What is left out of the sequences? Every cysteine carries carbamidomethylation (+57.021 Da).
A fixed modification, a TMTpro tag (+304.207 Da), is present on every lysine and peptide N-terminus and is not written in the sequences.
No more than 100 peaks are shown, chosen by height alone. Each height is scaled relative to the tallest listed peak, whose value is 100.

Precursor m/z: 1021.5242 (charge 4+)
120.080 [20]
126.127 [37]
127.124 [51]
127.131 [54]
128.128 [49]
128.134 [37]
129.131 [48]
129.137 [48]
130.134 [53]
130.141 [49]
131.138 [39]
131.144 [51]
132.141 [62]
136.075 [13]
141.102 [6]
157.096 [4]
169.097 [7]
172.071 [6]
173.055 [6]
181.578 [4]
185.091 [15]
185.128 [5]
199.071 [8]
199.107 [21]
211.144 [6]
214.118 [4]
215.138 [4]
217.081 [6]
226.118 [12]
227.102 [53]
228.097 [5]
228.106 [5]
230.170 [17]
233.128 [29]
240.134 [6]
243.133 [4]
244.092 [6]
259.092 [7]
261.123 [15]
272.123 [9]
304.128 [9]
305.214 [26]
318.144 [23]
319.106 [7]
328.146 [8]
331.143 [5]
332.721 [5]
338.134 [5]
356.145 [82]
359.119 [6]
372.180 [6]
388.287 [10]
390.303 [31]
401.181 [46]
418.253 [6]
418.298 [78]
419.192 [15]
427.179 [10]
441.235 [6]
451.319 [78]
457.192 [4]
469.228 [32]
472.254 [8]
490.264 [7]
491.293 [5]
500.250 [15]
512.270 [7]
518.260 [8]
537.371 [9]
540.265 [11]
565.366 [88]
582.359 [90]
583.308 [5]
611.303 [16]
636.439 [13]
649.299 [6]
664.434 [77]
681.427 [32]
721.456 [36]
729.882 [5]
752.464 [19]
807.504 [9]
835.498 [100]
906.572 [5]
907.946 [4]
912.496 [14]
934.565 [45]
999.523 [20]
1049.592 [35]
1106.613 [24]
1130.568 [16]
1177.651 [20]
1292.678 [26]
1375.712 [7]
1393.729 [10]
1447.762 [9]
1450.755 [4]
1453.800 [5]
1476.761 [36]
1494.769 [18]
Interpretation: IFVGNVDGADTTPEELAALFAPYGTVMSCAVMK
Certainty: firm, 99%
Modified residues: only the fixed ones
Theoretical neutral mass: 4082.0700 Da
Precursor mass error: -0.6 ppm
Intensity explained: 89%
Backbone bonds with an ion: 19 of 32
Residues the ladder does not order: P13-V26
Assignments: 120.080 Imm-F, 126.127 reporter, 127.124 reporter, 127.131 reporter, 128.128 reporter, 128.134 reporter, 129.131 reporter, 129.137 reporter, 130.134 reporter, 130.141 reporter, 131.138 reporter, 131.144 reporter, 132.141 reporter, 136.075 Imm-Y, 141.102 internal AP-CO, 157.096 internal VG, 169.097 internal AP, 172.071 internal GN, 173.055 internal DG, 185.128 internal LA, 199.071 internal DT-H2O, 199.107 internal TP, 214.118 internal NV, 215.138 internal EL-CO, 217.081 internal DT, 227.102 internal PE, 228.106 internal PE isotope, 233.128 internal PY-CO, 243.133 internal EL, 244.092 internal DGA, 259.092 internal EE, 261.123 internal PY, 272.123 internal VDG, 305.214 tag ion, 318.144 internal PYG, 319.106 internal SCA, 331.143 internal CAV, 338.134 internal PEE-H2O, 356.145 internal PEE, 359.119 internal DGAD, 390.303 a1, 418.298 b1, 419.192 internal PYGT, 451.319 y1, 457.192 internal TPEE, 469.228 internal PEEL, 518.260 internal PYGTV, 537.371 a2, 540.265 internal PEELA, 565.366 b2, 582.359 y2, 611.303 internal PEELAA, 636.439 a3, 649.299 internal PYGTVM, 664.434 b3, 681.427 y3, 721.456 b4, 752.464 y4, 807.504 a5, 835.498 b5, 906.572 a6, 912.496 y5, 934.565 b6, 999.523 y6, 1049.592 b7, 1106.613 b8, 1130.568 y7, 1177.651 b9, 1292.678 b10, 1375.712 b11-H2O, 1393.729 b11, 1476.761 b12-H2O, 1494.769 b12

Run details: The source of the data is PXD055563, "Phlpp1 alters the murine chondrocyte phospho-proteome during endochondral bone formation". Derived from Mus musculus. Protease used: trypsin. Spectra from Orbitrap Fusion Lumos.